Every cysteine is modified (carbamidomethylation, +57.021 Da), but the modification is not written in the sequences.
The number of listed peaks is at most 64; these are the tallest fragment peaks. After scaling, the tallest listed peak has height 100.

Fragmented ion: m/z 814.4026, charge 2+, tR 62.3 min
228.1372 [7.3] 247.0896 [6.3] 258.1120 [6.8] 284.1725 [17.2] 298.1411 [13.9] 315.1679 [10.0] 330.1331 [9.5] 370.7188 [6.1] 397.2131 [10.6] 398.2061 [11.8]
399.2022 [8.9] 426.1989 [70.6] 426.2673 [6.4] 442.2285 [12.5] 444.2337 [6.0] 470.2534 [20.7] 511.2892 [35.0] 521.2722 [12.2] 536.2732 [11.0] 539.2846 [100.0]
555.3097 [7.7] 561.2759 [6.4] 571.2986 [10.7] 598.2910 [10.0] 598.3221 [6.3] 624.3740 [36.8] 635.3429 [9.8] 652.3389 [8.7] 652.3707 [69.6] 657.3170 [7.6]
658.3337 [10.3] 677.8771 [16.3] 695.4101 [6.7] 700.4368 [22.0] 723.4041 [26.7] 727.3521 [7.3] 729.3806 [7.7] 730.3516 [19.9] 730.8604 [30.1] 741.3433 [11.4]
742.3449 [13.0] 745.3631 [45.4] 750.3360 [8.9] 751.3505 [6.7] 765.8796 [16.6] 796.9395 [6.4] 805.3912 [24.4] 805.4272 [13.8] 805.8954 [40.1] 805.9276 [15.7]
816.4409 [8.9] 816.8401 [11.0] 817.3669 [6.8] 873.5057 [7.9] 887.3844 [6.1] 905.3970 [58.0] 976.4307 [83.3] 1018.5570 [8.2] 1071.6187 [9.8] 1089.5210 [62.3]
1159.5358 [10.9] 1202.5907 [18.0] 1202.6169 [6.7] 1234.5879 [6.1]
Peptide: PAEQLLACSSTWHK
Match confidence: 0.99
Mods: only the fixed ones
Formula: C71H110N20O22S
Calculated mass: 1626.7824 Da
Explained intensity: 72%
Backbone bonds with an ion: 13 of 13
Observed mass: 1626.791 Da
Specificity: one end was not made by the enzyme
Order not shown by the fragments: none
Fragment matches:
228.1372 [7.3][?] 247.0896 [6.3][?] 258.1120 [6.8][?] 284.1725 [17.2][y2+] 298.1411 [13.9][b3+] 315.1679 [10.0][?] 330.1331 [9.5][?] 370.7188 [6.1][?] 397.2131 [10.6][?] 398.2061 [11.8][a4+]
399.2022 [8.9][?] 426.1989 [70.6][b4+] 426.2673 [6.4][?] 442.2285 [12.5][internal AEQL] 444.2337 [6.0][?] 470.2534 [20.7][y3+] 511.2892 [35.0][a5+] 521.2722 [12.2][b5-H2O+] 536.2732 [11.0][?] 539.2846 [100.0][b5+]
555.3097 [7.7][?] 561.2759 [6.4][?] 571.2986 [10.7][y4+] 598.2910 [10.0][?] 598.3221 [6.3][?] 624.3740 [36.8][a6+] 635.3429 [9.8][b6-NH3+] 652.3389 [8.7][?] 652.3707 [69.6][b6+] 657.3170 [7.6][y11-NH3++]
658.3337 [10.3][y5+] 677.8771 [16.3][?] 695.4101 [6.7][a7+] 700.4368 [22.0][?] 723.4041 [26.7][b7+] 727.3521 [7.3][y6-H2O+] 729.3806 [7.7][?] 730.3516 [19.9][y12++] 730.8604 [30.1][?] 741.3433 [11.4][b13++]
742.3449 [13.0][?] 745.3631 [45.4][y6+] 750.3360 [8.9][?] 751.3505 [6.7][?] 765.8796 [16.6][y13++] 796.9395 [6.4][?] 805.3912 [24.4][p-H2O++] 805.4272 [13.8][?] 805.8954 [40.1][p-NH3++] 805.9276 [15.7][?]
816.4409 [8.9][?] 816.8401 [11.0][?] 817.3669 [6.8][?] 873.5057 [7.9][?] 887.3844 [6.1][y7-H2O+] 905.3970 [58.0][y7+] 976.4307 [83.3][y8+] 1018.5570 [8.2][?] 1071.6187 [9.8][?] 1089.5210 [62.3][y9+]
1159.5358 [10.9][?] 1202.5907 [18.0][y10+] 1202.6169 [6.7][?] 1234.5879 [6.1][?]

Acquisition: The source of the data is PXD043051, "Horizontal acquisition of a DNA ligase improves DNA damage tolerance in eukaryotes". The sample was taken from Adineta vaga. The sample: material: whole animal soluble protein extract. Protease: trypsin. Which instrument? timsTOF Pro.